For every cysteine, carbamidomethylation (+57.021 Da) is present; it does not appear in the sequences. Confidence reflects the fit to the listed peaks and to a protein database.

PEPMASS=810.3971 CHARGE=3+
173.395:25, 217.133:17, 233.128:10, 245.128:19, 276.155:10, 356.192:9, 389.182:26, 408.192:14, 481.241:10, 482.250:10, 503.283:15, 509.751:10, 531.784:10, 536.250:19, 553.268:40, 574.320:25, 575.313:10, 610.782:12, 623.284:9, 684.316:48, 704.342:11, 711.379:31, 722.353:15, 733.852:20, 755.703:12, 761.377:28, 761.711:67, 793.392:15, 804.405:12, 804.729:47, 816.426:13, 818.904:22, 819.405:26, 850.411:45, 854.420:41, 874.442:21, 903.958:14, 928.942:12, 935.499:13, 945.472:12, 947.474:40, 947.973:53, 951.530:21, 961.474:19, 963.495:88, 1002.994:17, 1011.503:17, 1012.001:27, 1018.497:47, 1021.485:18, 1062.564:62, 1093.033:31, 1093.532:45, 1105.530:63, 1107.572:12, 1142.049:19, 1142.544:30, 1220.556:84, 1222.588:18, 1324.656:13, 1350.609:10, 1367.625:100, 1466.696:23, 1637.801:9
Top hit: FPYQSVAGLVFDSGSYHANLEK
Reliability: 60%
Runners-up: PFYQSVAGLVFDSGSYHANLEK, 40%
Ion assignments for the first candidate: y12+ at 1367.625; b9+ at 963.495; y11+ at 1220.556; y21+++ 13C at 761.711; y10+ at 1105.530; b10+ at 1062.564; y18++ 13C at 947.973; y12++ at 684.316; p-NH3+++ at 804.729; y9+ at 1018.497; b8+ at 850.411; y20++ 13C at 1093.532; y16++ at 854.420; y10++ at 553.268; y18++ at 947.474; y6+ at 711.379; y20++ at 1093.033; b21++ 13C at 1142.544; y21+++ at 761.377; y19++ 13C at 1012.001; int PYQ at 389.182; y15++ 13C at 819.405; y5+ at 574.320; y13+ at 1466.696; y15++ at 818.904; y7+ at 874.442; y13++ at 733.852; b4+ at 536.250; y8+ at 961.474; b2+ at 245.128; b21++ at 1142.049; a2+ at 217.133; y19-NH3++ at 1002.994; y19++ at 1011.503; y4+ at 503.283; b6+ at 722.353; b7+ at 793.392; b3+ at 408.192; y17++ at 903.958; a9+ at 935.499; b12+ at 1324.656; y11++ at 610.782; b6-H2O+ at 704.342; y2+ at 276.155; y8++ at 481.241; y12-NH3+ at 1350.609; y9++ at 509.751; y6++ at 356.192; b5+ at 623.284

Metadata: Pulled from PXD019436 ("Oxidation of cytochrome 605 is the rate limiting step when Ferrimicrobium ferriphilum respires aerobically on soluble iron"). The sample material stems from Ferrimicrobium acidiphilum DSM 19497. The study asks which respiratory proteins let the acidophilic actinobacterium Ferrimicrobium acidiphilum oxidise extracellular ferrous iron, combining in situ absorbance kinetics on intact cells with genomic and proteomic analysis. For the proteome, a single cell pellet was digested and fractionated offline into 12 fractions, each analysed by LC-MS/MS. Proteins were proteolysed with trypsin. Acquisition: HCD on Orbitrap Fusion.